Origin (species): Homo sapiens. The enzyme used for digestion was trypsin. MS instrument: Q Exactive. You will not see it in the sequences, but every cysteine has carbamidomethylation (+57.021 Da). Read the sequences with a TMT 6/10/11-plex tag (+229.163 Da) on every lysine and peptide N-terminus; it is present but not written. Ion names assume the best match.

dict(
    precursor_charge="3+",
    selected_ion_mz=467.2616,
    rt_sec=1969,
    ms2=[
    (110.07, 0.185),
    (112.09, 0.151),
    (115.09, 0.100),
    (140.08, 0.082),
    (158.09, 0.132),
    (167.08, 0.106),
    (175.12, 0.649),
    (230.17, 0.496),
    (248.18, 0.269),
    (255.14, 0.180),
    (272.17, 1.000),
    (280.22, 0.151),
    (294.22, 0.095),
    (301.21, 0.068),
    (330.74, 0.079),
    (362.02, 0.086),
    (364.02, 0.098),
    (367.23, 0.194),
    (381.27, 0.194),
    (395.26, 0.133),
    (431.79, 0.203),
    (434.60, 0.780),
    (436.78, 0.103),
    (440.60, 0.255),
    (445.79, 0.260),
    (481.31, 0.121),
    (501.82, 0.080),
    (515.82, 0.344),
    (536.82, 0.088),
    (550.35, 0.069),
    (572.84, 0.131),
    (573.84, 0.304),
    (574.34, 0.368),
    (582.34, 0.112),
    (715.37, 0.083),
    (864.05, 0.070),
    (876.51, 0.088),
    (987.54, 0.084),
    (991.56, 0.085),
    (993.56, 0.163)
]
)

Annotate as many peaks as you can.
ion	m/z
Imm-R-NH3	112.09
y1-NH3	158.09
y1	175.12
tag ion	230.17
y2-NH3	255.14
y2	272.17
b1²⁺	294.22
b3²⁺	395.26
p-H3PO4³⁺	434.60
b4-H2O²⁺	436.78
b4²⁺	445.79
b5²⁺	481.31
b6-H3PO4²⁺	515.82
y7-H3PO4	715.37

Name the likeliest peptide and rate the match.
#1 KTTTAS(+79.97)PR (confidence 0.98)

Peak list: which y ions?
y1 and y2.